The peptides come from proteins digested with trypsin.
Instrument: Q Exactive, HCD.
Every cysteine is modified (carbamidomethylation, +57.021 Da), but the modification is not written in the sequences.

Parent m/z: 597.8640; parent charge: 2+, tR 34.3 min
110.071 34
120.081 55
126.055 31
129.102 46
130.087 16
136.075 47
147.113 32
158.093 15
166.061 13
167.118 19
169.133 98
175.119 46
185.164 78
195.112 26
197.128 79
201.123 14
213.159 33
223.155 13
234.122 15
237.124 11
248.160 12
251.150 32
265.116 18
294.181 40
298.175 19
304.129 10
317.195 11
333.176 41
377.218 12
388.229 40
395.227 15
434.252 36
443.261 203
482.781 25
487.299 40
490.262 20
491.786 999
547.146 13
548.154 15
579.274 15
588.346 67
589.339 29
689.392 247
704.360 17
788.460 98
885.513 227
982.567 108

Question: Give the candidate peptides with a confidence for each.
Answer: {"LVPPVTTVAAAR": 0.99}

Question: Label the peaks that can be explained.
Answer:
175.119	y1+
317.195	y3+
388.229	y4+
487.299	y5+
588.346	y6+
689.392	y7+
788.460	y8+
885.513	y9+
443.261	y9++
982.567	y10+
491.786	y10++
213.159	b2+
158.093	y1-NH3+
434.252	y9-H2O++
482.781	y10-H2O++
185.164	a2+
167.118	internal-PP-CO
169.133	internal-VP-CO
195.112	internal-PP
197.128	internal-VP
201.123	internal-VT
294.181	internal-VPP
298.175	internal-PVT
395.227	internal-PPVT

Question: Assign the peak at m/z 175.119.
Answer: The peak at m/z 175.119 is y1+: the last residue (R), charge 1+.

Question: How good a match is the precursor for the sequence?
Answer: The error is +0.2 ppm relative to the theoretical m/z of 597.8639.